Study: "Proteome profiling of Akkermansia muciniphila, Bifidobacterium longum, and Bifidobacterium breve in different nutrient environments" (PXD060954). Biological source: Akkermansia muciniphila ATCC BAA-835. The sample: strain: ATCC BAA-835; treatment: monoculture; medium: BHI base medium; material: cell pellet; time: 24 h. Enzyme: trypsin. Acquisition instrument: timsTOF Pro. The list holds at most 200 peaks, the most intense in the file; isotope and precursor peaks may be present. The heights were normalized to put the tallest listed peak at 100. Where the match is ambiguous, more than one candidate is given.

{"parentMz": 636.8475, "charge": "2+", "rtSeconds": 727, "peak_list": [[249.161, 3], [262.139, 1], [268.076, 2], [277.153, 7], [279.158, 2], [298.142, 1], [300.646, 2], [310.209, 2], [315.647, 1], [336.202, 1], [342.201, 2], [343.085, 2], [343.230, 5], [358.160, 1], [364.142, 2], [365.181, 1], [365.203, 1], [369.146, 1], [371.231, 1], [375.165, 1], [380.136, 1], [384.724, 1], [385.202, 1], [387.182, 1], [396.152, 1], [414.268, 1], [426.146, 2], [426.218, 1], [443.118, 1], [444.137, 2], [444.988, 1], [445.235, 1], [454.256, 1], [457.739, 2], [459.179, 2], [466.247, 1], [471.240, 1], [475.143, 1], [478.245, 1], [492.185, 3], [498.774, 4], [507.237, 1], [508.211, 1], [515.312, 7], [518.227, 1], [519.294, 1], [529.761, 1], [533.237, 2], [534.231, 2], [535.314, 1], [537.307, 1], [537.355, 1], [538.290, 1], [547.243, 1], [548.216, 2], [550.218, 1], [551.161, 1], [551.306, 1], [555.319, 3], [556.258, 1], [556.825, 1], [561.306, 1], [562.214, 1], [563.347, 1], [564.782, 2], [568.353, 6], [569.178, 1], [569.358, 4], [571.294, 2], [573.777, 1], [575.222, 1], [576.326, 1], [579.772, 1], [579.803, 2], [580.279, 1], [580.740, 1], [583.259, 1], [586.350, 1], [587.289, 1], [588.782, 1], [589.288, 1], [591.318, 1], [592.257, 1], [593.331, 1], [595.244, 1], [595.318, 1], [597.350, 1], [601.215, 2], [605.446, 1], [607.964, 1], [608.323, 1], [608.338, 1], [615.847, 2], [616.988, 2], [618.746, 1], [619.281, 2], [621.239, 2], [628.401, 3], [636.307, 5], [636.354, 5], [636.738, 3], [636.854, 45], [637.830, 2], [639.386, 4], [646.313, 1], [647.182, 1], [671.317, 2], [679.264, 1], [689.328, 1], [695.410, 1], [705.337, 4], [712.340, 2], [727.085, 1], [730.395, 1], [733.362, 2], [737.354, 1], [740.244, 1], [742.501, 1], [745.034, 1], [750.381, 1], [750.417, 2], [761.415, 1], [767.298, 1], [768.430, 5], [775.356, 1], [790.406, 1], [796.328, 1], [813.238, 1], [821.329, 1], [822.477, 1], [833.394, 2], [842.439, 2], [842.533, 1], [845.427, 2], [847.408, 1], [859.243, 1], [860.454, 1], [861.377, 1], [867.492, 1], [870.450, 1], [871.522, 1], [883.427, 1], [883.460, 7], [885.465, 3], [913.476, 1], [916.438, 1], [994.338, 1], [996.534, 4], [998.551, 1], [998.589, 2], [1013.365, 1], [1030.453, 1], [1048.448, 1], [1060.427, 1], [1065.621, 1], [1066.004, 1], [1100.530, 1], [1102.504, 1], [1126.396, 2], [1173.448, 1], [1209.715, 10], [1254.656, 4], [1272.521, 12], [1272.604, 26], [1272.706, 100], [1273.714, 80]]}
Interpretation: YLIDEAPPAKR 90%
Chemical formula: C58H93N15O17
Mass error: -5.4 ppm
Protein's organism: Akkermansia muciniphila
Measured neutral mass: 1271.680 Da
Stretches of unproven order: P7-R11
Peak annotations: 883.46 -> y(8); 277.15 -> b(2); 568.35 -> y(5); 768.43 -> y(7); 569.36 -> y(5) iso1; 705.34 -> b(6); 639.39 -> y(6); 498.77 -> y(9)++; 996.53 -> y(9); 555.32 -> y(10)++; 249.16 -> a(2); 750.42 -> y(7)-H2O; 384.72 -> y(7)++
Looks chimeric with: KM[Oxidation]QEILTAPVK (2+, m/z 637.36): 343.23 -> y(3); 414.27 -> y(4); 515.31 -> y(5); 533.24 -> b(4); 628.40 -> y(6); 860.45 -> b(7)